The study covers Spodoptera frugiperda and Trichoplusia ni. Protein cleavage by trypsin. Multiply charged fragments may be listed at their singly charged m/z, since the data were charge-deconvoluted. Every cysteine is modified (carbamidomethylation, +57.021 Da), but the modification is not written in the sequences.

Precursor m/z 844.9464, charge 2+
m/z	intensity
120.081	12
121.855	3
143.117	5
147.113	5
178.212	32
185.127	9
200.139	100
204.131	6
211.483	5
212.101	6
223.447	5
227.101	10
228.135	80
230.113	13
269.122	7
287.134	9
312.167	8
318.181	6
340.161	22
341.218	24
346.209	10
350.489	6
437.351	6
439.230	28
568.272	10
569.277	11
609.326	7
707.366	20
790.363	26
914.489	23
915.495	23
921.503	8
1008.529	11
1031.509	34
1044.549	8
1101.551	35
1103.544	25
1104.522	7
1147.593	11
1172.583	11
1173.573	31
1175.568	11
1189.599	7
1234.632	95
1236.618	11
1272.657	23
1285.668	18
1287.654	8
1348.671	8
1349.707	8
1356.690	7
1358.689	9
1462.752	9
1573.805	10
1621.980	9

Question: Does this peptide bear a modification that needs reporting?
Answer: The answer is no.

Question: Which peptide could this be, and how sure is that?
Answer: NIINPESTIFDVAAGK 0.99

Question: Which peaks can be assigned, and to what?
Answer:
a2 200.139
y12 1234.632
b2 228.135
b3 341.218
y7 707.366
imm. F 120.081
y10 1008.529
y4 346.209
y13 1348.671
y9 921.503
y2 204.131
y1 147.113

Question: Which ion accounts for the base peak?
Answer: Ion: a2. m/z: 200.139. Corresponds to the first 2 residues (NI), charge 1+, minus CO.